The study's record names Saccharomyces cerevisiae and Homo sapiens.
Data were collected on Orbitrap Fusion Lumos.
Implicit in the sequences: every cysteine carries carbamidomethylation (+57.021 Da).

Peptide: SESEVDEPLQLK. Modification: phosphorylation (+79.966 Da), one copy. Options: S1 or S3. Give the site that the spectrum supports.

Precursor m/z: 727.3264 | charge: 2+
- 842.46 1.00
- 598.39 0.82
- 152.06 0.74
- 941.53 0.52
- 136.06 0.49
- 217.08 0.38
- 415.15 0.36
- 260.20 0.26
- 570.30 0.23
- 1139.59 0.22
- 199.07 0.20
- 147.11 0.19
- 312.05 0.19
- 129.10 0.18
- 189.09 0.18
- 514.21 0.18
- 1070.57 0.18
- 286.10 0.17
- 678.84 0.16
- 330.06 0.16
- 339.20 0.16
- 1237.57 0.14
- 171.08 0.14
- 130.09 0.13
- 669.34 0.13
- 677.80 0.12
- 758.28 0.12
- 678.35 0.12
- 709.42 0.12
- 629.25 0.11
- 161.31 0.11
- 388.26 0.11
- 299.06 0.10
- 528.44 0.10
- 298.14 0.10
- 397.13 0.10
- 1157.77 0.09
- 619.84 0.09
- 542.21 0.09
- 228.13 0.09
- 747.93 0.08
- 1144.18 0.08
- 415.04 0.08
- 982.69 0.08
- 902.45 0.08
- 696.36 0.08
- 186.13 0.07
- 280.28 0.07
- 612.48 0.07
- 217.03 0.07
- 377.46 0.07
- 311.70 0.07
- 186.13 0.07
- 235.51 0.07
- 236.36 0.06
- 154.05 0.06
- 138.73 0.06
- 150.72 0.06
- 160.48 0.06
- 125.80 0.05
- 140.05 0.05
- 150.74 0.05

Localization to S3 is in line with b2 at 217.08 and y10 at 1237.57; localization to S1 is not. Result: site S3, SES[Phospho]EVDEPLQLK.

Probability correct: 99%
Explained peaks:
129.10  y1-H2O
130.09  y1-NH3
147.11  y1
189.09  a2
199.07  b2-H2O
217.08  b2
260.20  y2
286.10  b3-H3PO4
339.20  PLQ internal
388.26  y3
415.15  b4-H3PO4
514.21  b5-H3PO4
570.30  y10-H3PO4 2+
598.39  y5
629.25  b6-H3PO4
709.42  y6-H2O
758.28  b7-H3PO4
842.46  y7
941.53  y8
1070.57  y9
1139.59  y10-H3PO4
1237.57  y10